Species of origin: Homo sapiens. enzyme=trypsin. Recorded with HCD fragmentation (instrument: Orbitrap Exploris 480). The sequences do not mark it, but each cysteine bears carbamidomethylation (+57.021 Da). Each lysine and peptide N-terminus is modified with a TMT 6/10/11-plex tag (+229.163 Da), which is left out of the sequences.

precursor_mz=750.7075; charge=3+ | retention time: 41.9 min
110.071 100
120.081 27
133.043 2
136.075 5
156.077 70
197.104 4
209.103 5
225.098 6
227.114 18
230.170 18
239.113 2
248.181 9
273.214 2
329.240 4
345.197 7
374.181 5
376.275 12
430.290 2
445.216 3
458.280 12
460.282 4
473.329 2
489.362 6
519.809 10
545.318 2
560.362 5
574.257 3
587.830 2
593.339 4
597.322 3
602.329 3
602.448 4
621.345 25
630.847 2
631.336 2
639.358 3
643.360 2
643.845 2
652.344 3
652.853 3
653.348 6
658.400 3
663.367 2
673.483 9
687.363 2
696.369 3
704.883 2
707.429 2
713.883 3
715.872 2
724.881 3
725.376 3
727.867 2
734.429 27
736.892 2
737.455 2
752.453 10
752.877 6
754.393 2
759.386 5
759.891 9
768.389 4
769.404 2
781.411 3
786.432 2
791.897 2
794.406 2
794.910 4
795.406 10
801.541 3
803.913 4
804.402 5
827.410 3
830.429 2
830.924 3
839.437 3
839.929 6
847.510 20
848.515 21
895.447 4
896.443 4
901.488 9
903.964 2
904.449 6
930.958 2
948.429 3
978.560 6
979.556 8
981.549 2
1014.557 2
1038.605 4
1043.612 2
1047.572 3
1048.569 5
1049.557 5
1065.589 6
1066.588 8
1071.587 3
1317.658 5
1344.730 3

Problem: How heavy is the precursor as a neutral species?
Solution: That works out to 2249.101 Da: (m/z − 1.00728) × 3.

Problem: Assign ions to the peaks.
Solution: 110.071 [Imm-H]; 120.081 [Imm-F]; 136.075 [Imm-Y]; 156.077 [y1]; 197.104 [internal SH-CO]; 209.103 [y2-H2O]; 225.098 [internal SH]; 227.114 [y2]; 230.170 [intact tag]; 239.113 [internal HT]; 345.197 [b1]; 374.181 [y3]; 430.290 [a2]; 445.216 [y4]; 458.280 [b2]; 574.257 [y5]; 593.339 [a3]; 621.345 [b3]; 652.344 [b9++]; 734.429 [b4]; 794.406 [b13-H2O++]; 847.510 [b5]; 848.515 [b5 iso1]; 978.560 [b6]; 1047.572 [b7-H2O]; 1065.589 [b7]

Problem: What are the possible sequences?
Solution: DLYILMSHTSGSAAEAFAH
Estimated confidence: 0.99

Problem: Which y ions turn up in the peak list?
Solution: y1, y2, y3, y4 and y5.

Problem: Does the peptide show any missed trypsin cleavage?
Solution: Zero.

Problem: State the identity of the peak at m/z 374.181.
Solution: That's y3 at m/z 374.181, in other words the last 3 residues (FAH), charge 1+.